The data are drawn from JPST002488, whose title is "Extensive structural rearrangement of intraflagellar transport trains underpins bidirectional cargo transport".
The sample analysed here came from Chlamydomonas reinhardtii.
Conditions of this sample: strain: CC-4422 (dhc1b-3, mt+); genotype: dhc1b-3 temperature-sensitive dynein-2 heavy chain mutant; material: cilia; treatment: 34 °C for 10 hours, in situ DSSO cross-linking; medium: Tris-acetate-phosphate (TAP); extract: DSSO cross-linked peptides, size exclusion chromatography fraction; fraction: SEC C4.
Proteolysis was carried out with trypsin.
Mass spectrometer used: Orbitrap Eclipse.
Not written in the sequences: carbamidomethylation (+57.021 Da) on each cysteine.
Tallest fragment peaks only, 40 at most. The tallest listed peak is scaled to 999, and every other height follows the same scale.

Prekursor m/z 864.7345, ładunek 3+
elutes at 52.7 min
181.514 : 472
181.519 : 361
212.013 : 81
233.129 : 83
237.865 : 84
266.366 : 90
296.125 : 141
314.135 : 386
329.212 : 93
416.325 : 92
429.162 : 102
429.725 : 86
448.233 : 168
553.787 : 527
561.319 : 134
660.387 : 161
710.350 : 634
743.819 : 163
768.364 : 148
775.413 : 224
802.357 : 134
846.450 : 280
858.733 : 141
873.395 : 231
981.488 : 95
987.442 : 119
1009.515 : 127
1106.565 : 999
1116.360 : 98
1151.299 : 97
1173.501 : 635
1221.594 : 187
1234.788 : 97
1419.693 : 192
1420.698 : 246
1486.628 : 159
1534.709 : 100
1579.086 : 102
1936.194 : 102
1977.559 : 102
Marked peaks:
448.23,y(4)
561.32,y(5)
660.39,y(6)
775.41,y(7)
846.45,y(8)
1009.52,y(9)
1106.57,y(10)
553.79,y(10)²⁺
1221.59,y(11)
1419.69,y(13)
710.35,y(13)²⁺
1534.71,y(14)
802.36,b(8)
873.40,b(9)
987.44,b(10)
1173.50,b(12)
1486.63,b(15)
743.82,b(15)²⁺
858.73,p-H2O³⁺
296.13,int. DPT-H2O
314.14,int. DPT
429.16,int. DPTD
1420.70,y(13) 13C
Candidate peptides:
1) SKVDDDAAANADPTDPYADVIMAAR | 99%
Modified residues: none
Formula: C108H170N30O42S
Monoisotopic mass: 2591.1810 Da
Mass error: +0.3 ppm
Cleavages seen: 13 of 24
Organism: Chlamydomonas reinhardtii
Stretches of unproven order: S1-A8, P13-T14, M22-R25